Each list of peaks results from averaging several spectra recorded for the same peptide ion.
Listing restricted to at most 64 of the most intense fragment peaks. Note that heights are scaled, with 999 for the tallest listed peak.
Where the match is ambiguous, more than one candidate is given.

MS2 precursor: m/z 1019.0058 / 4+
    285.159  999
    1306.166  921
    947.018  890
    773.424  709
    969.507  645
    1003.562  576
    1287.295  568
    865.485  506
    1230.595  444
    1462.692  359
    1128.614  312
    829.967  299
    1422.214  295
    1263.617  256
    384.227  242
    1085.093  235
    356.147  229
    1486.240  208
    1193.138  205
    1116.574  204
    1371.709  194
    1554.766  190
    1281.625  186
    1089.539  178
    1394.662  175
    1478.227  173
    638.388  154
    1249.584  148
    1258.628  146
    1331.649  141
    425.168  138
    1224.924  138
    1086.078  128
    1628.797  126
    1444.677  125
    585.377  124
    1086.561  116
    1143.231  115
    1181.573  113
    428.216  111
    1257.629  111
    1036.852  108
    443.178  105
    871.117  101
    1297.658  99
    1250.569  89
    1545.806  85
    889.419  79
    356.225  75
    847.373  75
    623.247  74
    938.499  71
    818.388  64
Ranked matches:
  NVAVFDTAFHQTMPEESYLYALPYNLYKEHGIRR	confident
Modifications: none
Calculated monoisotopic mass: 4071.9942 Da
Matched intensity: 78%
Bond coverage: 22 of 33
Organism: Escherichia coli
Annotation:
285.159	b3
356.147	internal-PEE
356.225	a4
384.227	b4
443.178	internal-PEES
638.388	y5
773.424	y12²⁺
818.388	b8
829.967	y13²⁺
865.485	y14²⁺
871.117	y21³⁺
938.499	y15-NH3²⁺
947.018	y15²⁺
1003.562	y16²⁺
1036.852	y25³⁺
1085.093	y17²⁺
1128.614	y18²⁺
1143.231	y28³⁺
1181.573	y29³⁺
1193.138	y19²⁺
1230.595	b11
1257.629	y20²⁺
1263.617	y31³⁺
1287.295	y32³⁺
1297.658	y21-NH3²⁺
1306.166	y21²⁺
1331.649	b12
1371.709	y22²⁺
1394.662	b24²⁺
1422.214	y23²⁺
1444.677	b13-H2O
1462.692	b13
1486.240	y24²⁺
1545.806	y12
1554.766	y25²⁺

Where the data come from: The biological material was derived from Escherichia coli. The fragments were produced by HCD.